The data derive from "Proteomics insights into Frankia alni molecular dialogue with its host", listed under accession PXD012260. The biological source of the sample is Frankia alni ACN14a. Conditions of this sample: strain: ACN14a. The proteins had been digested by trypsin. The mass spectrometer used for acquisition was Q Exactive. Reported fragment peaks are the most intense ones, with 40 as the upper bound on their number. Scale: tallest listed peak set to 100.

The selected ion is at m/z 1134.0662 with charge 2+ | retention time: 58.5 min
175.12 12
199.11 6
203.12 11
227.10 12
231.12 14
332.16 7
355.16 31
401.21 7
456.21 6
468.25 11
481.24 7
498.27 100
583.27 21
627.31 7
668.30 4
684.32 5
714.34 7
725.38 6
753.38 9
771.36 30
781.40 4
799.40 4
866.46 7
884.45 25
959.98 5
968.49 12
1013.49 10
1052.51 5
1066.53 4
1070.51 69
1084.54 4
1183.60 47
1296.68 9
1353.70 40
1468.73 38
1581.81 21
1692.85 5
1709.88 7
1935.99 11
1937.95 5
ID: VMTPEQLDGLLGELGSEPPER
ID confidence: firm
Precursor error: +1.2 ppm | Intensity explained: 92% | Bonds covered: 17 of 20 | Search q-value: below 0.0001 | Neutral mass: 2266.118 Da
Annotated peaks:
175.12 y1
401.21 y3
498.27 y4
627.31 y5
714.34 y6
771.36 y7
884.45 y8
1013.49 y9
1070.51 y10
1183.60 y11
1296.68 y12
1353.70 y13
1468.73 y14
1581.81 y15
1709.88 y16
968.49 y18++
231.12 b2
332.16 b3
799.40 b7
1084.54 b10
481.24 y4-NH3
1692.85 y16-NH3
959.98 y18-NH3++
668.30 b6-H2O
781.40 b7-H2O
1066.53 b10-H2O
203.12 a2
199.11 internal TP
227.10 internal PE
355.16 internal PEQ
456.21 internal TPEQ
468.25 internal PEQL
583.27 internal PEQLD